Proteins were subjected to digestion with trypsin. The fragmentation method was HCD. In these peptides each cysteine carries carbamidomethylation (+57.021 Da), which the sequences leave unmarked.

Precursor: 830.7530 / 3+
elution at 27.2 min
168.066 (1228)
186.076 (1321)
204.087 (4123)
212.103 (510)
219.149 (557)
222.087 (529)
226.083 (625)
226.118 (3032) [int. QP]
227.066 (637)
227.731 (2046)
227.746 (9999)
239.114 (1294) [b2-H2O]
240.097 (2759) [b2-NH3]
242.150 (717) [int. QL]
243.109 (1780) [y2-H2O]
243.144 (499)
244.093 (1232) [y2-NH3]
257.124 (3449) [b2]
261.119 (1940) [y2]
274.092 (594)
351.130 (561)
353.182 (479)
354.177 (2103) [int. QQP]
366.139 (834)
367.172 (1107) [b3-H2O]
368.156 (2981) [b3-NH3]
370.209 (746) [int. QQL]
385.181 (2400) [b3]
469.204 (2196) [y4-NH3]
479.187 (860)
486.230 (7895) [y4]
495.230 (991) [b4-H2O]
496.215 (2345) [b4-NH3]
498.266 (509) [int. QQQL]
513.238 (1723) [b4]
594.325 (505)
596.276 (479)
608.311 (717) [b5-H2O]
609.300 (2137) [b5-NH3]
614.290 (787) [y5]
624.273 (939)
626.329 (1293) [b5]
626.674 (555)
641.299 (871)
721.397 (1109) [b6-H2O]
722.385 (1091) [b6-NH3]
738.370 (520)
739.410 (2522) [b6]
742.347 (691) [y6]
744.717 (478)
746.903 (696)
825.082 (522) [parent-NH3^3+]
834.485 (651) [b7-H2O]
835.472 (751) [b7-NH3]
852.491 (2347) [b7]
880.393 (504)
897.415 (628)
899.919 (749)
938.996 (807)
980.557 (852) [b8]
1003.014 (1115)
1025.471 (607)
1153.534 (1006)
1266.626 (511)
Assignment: QQQQLLIQQQQQQQQQPQQN (99%)
Mods: none
Theoretical neutral mass: 2489.2371 Da
Specificity: one end was not made by the enzyme
Order taken from the database: P17-Q18, Q19-N20